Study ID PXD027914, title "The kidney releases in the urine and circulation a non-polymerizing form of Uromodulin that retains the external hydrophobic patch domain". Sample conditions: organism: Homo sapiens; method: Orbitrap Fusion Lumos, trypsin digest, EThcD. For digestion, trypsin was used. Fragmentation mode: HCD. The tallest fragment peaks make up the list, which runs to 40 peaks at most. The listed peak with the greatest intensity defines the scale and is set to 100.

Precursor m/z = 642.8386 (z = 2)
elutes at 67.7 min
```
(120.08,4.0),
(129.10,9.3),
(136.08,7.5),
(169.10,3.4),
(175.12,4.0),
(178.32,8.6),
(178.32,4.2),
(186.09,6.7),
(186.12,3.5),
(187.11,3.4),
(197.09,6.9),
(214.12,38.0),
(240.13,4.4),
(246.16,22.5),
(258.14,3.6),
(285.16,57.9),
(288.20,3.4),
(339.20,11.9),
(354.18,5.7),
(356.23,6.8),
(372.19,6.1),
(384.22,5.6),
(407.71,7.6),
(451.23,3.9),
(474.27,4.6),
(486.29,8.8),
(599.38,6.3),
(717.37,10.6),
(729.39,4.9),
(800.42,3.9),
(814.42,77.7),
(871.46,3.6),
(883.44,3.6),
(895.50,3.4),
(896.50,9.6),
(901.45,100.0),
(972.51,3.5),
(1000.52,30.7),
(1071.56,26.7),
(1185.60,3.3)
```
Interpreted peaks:
175.12	y1+
246.16	y2+
474.27	y4+
717.37	y6+
814.42	y7+
407.71	y7++
901.45	y8+
451.23	y8++
1000.52	y9+
1071.56	y10+
1185.60	y11+
214.12	b2+
285.16	b3+
384.22	b4+
883.44	y8-H2O+
197.09	b2-NH3+
186.12	a2+
356.23	a4+
169.10	internal-VS-H2O
186.09	internal-NA
187.11	internal-VS
240.13	internal-AVS-H2O
258.14	internal-AVS
372.19	internal-NAVS
Leading candidate: VNAVSPGWIDAR, almost certain, 99%
Precursor error: +0.3 ppm
Intensity explained: 82%
Bonds covered: 9 of 11